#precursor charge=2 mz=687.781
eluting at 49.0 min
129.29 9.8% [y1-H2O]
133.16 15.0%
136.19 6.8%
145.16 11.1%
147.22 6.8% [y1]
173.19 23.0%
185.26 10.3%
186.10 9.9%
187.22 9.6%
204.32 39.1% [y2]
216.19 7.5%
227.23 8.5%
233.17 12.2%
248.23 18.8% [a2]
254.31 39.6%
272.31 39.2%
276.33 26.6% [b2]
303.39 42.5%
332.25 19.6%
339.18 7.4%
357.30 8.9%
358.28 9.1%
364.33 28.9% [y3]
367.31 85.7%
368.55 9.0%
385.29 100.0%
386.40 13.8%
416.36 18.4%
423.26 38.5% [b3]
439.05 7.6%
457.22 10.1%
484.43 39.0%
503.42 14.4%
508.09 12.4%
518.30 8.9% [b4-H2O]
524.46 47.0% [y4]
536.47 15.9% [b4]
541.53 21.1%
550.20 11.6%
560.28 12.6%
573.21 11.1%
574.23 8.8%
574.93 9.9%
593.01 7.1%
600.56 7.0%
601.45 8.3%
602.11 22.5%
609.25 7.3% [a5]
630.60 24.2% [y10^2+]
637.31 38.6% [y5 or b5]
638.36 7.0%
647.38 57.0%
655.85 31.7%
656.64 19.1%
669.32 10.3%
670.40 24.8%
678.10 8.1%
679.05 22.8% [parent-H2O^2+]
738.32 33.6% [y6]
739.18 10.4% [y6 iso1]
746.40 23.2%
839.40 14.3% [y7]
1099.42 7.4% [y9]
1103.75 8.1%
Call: N(+0.98)C(+57.02)M(+15.99)LTTLC(+57.02)C(+57.02)GK (moderate, 70%); N(+0.98)C(+57.02)M(+15.99)LTTIC(+57.02)C(+57.02)GK (very weak, 25%)
The sequence fits with Ile and with Leu.
Precursor neutral mass: 1373.547 Da

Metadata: The study's record names Homo sapiens and Mus musculus. Conditions of this sample: genotype: Abca4-/-Rdh8-/- double knockout; material: retina. Proteolysis: trypsin. Mass spectrometer: Orbitrap Fusion Lumos. Fragmentation method: HCD. Low-resolution MS/MS; allow 0.5 m/z on fragment masses.